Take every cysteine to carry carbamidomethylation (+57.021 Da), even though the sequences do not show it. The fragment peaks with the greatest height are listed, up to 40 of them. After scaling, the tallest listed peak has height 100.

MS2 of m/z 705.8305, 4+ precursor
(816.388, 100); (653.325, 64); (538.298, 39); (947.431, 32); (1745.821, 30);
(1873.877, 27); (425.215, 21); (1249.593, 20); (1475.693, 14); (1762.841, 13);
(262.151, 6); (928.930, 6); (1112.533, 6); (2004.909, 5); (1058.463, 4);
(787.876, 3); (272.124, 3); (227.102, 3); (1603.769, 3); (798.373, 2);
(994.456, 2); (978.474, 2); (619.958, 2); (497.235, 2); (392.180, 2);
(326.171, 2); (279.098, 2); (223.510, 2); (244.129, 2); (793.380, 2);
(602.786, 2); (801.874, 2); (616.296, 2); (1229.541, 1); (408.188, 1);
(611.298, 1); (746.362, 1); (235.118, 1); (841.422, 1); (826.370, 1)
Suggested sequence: DGVGEGKTRPDHPEVGNQMYDLYSR
Est. probability: 99%
Formula: C119H182N36O42S
Monoisotopic mass: 2819.2933 Da
Mass error: -0.1 ppm
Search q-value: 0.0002
Source protein: A-type ATP synthase subunit B (atpB, A0A060HSU8)
Species: Nitrososphaera viennensis
Neutral mass: 2819.293 Da
Matched peaks: y2 = 262.151; y3 = 425.215; y4 = 538.298; y5 = 653.325; y6 = 816.388; y7 = 947.431; b3 = 272.124; b11 = 1112.533; b12 = 1249.593; b14 = 1475.693; b15 2+ = 787.876; b17 = 1745.821; b18 = 1873.877; b19 = 2004.909; y3-NH3 = 408.188; y6-H2O = 798.373; y8-NH3 = 1058.463; b12-H2O 2+ = 616.296; b18-NH3 2+ = 928.930; b19-NH3 2+ = 994.456; a3 = 244.129; int PE = 227.102; int HP = 235.118; int YD = 279.098; int PEV = 326.171; int YDL = 392.180; int PEVGN = 497.235

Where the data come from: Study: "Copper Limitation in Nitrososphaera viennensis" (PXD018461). organism=Nitrososphaera viennensis EN76. Recorded for this sample: strain: EN76; material: cells; treatment: copper limitation (TETA chelator); time: 13 days; extract: TRIzol protein extract. Digestion was done with trypsin. Spectrometer: Q Exactive Plus. Processing: isotope clusters collapsed and converted to charge 1; other peaks left as measured.